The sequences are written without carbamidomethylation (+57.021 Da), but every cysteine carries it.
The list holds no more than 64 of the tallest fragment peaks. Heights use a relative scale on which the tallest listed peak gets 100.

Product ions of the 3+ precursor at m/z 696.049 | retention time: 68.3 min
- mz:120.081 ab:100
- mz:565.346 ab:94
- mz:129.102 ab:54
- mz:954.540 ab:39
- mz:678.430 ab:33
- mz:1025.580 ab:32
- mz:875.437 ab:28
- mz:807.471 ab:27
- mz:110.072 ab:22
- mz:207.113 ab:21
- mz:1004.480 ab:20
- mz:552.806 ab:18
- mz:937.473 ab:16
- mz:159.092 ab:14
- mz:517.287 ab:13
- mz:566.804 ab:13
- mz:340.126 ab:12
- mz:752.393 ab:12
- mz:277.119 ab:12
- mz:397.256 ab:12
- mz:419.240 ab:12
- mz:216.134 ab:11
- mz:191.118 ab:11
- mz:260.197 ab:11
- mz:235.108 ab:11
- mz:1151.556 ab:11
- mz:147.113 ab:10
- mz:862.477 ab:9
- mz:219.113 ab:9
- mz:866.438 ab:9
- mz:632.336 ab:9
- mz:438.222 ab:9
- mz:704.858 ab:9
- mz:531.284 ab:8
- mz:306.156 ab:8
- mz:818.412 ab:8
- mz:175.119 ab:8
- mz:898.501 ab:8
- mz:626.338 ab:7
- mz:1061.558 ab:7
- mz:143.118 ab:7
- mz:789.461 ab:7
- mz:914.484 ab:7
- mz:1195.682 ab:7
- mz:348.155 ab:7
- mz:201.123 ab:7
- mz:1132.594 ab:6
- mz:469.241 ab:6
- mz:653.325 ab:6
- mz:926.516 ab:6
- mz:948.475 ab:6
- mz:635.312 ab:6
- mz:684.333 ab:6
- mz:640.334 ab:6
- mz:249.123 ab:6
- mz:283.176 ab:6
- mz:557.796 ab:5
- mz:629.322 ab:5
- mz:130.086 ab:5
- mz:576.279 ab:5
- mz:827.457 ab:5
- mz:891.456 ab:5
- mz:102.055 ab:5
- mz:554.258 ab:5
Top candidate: FSKN[+0.9840]GKDLGLAFEIPAHIK
Certainty: 95%
PTMs: deamidation on N4; Theoretical neutral mass: 2085.1259 Da; Explained intensity: 72%; Bond coverage: 12 of 18; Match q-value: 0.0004; Taxon: Mus musculus; Residues the ladder does not order: F1-S2, N4-L8, P15-A16
Peak assignments: 102.055 immonium E, 110.072 immonium H, 120.081 immonium F, 129.102 y1-18, 130.086 y1-17, 147.113 y1, 191.118 internal AF-28, 207.113 a2, 216.134 internal SK, 219.113 internal AF, 235.108 b2, 249.123 internal FE-28, 260.197 y2, 277.119 internal FE, 283.176 y5(2+), 306.156 internal PAH, 348.155 internal AFE, 397.256 y3, 419.240 internal IPAH, 531.284 b10(2+), 557.796 b11-18(2+), 565.346 y5, 566.804 b11(2+), 640.334 b12(2+), 678.430 y6, 704.858 b13(2+), 752.393 b14-18(2+), 789.461 y7-18, 807.471 y7, 862.477 y16(2+), 891.456 b8, 926.516 y17(2+), 948.475 b9, 954.540 y8, 1025.580 y9, 1061.558 b10, 1132.594 b11, 1195.682 y11

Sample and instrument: In terms of species, the sample is from Mus musculus. Sample conditions: strain: mHippoE-2; material: hippocampal cell line lysate; extract: RNA pulldown, streptavidin-agarose, biotin elution. Digestion protease: trypsin. These spectra were measured on Q Exactive HF.